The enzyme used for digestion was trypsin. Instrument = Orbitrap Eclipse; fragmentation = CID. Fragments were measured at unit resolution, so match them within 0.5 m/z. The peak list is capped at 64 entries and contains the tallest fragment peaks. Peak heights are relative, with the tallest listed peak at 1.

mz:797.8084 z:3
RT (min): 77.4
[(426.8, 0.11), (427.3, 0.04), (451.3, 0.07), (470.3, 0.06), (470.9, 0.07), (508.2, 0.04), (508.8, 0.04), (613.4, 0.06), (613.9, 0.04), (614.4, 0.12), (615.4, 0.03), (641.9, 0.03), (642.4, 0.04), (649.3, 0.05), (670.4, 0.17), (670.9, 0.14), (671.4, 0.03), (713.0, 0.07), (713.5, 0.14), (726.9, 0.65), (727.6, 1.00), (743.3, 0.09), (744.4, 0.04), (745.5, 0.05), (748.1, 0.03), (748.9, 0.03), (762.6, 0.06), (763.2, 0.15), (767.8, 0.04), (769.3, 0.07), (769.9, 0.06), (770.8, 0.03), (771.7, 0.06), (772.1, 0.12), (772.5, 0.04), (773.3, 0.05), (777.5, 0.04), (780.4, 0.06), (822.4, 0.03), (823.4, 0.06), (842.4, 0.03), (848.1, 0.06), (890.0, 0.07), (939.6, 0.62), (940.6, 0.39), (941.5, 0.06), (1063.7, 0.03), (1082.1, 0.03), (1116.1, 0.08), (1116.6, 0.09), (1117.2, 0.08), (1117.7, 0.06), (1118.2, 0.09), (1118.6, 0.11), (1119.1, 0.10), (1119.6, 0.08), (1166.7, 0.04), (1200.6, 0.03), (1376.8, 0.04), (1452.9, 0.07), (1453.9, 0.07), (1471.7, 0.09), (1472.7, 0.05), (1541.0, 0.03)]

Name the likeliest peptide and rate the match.
(tmtpro)-K(tmtpro)DYPLGGIPVEYK(tmtpro)
Chance of being right: 0.99

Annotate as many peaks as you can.
b8^2 (726.9); y5 (939.6); y5 iso1 (940.6); b7^2 (670.4); y2 (614.4); b2^2 (426.8); y3 (743.3); y1 (451.3); b8 iso1 (1453.9); b8 (1452.9); y5^2 (470.3); b5^2 (613.4); y3 iso1 (744.4); y10 (1376.8); y8 (1166.7); b6^2 (641.9); y2 iso1 (615.4); y4 (842.4)

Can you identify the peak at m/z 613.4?
m/z 613.4 is assigned as b5^2, that is, the first 5 residues (KDYPL), charge 2+.

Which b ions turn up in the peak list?
b2, b5, b6, b7 and b8.

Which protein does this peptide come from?
NADH-quinone oxidoreductase subunit C (nuoC, A0ABY3WJ96), residues 223 to 235.

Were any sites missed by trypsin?
The number of missed sites is 1: after K1.